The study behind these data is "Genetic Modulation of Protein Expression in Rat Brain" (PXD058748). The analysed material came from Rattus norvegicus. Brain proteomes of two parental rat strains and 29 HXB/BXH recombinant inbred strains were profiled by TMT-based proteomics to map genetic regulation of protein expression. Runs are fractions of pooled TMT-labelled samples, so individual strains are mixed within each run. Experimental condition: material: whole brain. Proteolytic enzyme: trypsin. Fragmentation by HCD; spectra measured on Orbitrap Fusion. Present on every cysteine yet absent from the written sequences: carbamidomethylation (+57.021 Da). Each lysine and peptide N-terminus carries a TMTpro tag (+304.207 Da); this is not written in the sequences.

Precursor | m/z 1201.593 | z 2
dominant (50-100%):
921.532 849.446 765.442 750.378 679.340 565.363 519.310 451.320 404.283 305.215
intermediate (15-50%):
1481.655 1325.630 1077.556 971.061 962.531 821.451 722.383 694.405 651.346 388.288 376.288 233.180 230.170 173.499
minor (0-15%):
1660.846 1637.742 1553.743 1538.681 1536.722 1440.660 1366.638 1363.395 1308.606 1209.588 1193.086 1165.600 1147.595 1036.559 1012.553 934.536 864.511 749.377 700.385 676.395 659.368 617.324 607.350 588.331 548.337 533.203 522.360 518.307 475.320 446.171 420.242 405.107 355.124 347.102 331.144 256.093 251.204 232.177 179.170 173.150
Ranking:
* VDCAVLDCEDGVAENK 0.99
Mods: only the fixed ones | Cleavages seen: 15 of 15 | Source protein: Citramalyl-CoA lyase, mitochondrial (Clybl, Q5I0K3) | Stretches of unproven order: none
Peaks accounted for:
- 451.320: y1
- 565.363: y2
- 694.405: y3
- 765.442: y4
- 864.511: y5
- 921.532: y6
- 1036.559: y7
- 1165.600: y8
- 1325.630: y9
- 1440.660: y10
- 1553.743: y11
- 404.283: b1
- 519.310: b2
- 679.340: b3
- 750.378: b4
- 849.446: b5
- 962.531: b6
- 1077.556: b7
- 1366.638: b9
- 1481.655: b10
- 1538.681: b11
- 1637.742: b12
- 548.337: y2-17
- 676.395: y3-18
- 1147.595: y8-18
- 1308.606: y9-17
- 1536.722: y11-17
- 376.288: a1
- 651.346: a3
- 722.383: a4
- 821.451: a5
- 934.536: a6
- 1193.086: precursor-17^2
- 331.144: internal CAV
- 347.102: internal DCA
- 405.107: internal DCE
- 446.171: internal DCAV
- 305.215: tag ion